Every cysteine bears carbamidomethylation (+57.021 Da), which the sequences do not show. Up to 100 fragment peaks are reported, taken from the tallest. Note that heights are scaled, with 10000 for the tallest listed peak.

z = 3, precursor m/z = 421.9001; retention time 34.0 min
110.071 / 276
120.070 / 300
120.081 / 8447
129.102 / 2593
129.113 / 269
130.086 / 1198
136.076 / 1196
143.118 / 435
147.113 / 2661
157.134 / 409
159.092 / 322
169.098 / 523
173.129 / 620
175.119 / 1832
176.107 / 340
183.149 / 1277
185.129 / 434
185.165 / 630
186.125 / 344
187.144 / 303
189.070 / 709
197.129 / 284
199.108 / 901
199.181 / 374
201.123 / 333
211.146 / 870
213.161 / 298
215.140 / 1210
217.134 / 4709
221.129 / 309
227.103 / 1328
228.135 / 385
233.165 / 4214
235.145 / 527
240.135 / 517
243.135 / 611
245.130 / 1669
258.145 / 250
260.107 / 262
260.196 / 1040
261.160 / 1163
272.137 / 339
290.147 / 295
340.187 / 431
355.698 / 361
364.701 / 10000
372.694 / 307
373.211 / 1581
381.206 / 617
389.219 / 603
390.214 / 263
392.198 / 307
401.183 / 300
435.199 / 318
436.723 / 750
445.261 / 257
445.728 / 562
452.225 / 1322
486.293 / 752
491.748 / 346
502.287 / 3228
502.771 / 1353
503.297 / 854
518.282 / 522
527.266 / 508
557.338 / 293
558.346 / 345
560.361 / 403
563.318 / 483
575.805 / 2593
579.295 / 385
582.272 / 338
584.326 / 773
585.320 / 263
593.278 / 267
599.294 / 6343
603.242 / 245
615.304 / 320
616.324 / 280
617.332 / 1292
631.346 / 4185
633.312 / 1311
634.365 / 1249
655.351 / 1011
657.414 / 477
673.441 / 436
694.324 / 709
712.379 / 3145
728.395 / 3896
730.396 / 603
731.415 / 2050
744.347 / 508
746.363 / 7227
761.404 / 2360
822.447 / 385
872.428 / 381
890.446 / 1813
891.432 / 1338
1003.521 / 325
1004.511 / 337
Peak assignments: 147.113 y1 +K | 260.196 y2 +I | 518.282 y4 +EE | 633.312 y5 +D | 761.404 y6 +K | 381.206 y6++ | 890.446 y7 +E | 445.728 y7++ | 575.805 y9++ +FL | 261.160 b2 +LF | 129.102 y1-H2O | 130.086 y1-NH3 | 615.304 y5-H2O | 372.694 y6-NH3++ | 436.723 y7-H2O++ | 728.395 b6-H2O | 364.701 b6-H2O++ | 233.165 a2 | 120.081 imm(F)
Ranking:
- LFLEKDEEIK, 0.99
Modifications: none
Mass error: +2.1 ppm
Bond coverage: 8 of 9
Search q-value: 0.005
From protein: Thyroid hormone receptor interactor 11 (Trip11, B2RY51)
Species: Mus musculus

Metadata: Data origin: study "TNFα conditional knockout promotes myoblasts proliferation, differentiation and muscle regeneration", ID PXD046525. organism=Mus musculus. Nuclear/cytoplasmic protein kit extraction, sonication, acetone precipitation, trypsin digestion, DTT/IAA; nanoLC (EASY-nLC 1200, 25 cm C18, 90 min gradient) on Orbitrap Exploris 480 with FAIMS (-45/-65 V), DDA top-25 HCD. The sample: material: primary myoblasts; genotype: floxed control (Tnf flox); time: 2 days differentiation; extract: cytoplasmic protein fraction. The peptides come from proteins digested with trypsin. Note that the data were acquired on Orbitrap Exploris 480 with HCD fragmentation.